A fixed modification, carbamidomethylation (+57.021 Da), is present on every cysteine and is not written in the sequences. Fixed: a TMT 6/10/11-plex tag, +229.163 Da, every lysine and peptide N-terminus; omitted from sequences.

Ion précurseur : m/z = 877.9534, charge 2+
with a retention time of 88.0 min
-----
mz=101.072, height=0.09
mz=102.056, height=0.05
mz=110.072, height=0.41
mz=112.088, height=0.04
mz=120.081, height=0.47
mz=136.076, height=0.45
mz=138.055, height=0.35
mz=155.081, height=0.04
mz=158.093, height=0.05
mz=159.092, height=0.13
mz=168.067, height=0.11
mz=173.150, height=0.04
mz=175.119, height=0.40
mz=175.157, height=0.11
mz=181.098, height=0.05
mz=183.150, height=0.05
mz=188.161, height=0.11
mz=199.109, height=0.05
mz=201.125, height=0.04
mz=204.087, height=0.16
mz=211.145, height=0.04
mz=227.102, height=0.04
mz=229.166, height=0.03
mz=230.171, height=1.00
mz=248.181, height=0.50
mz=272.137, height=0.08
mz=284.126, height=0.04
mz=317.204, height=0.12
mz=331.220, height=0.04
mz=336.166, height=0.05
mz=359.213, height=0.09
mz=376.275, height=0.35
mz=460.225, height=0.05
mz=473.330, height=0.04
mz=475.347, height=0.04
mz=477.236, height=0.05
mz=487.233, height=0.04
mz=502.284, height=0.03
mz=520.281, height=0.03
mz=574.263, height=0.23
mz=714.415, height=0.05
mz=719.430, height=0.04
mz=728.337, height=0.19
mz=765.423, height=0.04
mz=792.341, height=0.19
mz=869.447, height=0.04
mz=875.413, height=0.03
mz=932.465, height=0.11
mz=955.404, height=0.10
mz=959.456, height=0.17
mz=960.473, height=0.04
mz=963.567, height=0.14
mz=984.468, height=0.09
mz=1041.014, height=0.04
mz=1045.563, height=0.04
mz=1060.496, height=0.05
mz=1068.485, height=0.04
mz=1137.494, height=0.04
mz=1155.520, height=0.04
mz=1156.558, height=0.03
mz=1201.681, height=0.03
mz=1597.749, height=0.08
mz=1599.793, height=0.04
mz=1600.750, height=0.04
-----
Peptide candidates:
- SCAEDYLSVVLNR	0.99
Modifications: only the fixed ones
Elemental formula: C72[13C]4H124N19[15N]O25S
Theoretical neutral mass: 1753.8872 Da
Error: +2.9 ppm
Share of listed intensity explained: 36%
Bonds covered: 7 of 12
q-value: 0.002
Protein match: Albumin (ALB, P49064)
Residues: 471-483
Measured neutral mass: 1753.892 Da
Specificity: one end was not made by the enzyme
Stretches of unproven order: A3-D5, V9-N12
Explained peaks: 175.119: y(1) +R, 963.567: y(8), 317.204: b(1) +S, 477.236: b(2) +C, 792.341: b(5) +AED, 955.404: b(6) +Y, 1068.485: b(7) +L, 1155.520: b(8) +S, 158.093: y(1)-NH3, 272.137: y(2)-NH3, 520.281: a(3), 869.447: parent-NH3++, 102.056: imm. E, 112.088: imm. R-NH3, 136.076: imm. Y, 230.171: whole tag

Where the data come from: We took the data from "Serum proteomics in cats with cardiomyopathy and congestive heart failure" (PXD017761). Organism(s): Felis catus. The study looks for serum protein biomarkers of feline primary cardiomyopathy with congestive heart failure. Serum from cats with cardiomyopathy and congestive heart failure, cats with asymptomatic cardiomyopathy and healthy cats was compared by TMT-based quantitative proteomics. Each run is a TMT sixplex pool of five samples plus a pooled internal standard. Experimental condition: material: serum. The protein sample was treated with trypsin for digestion. The measurements were made on Q Exactive.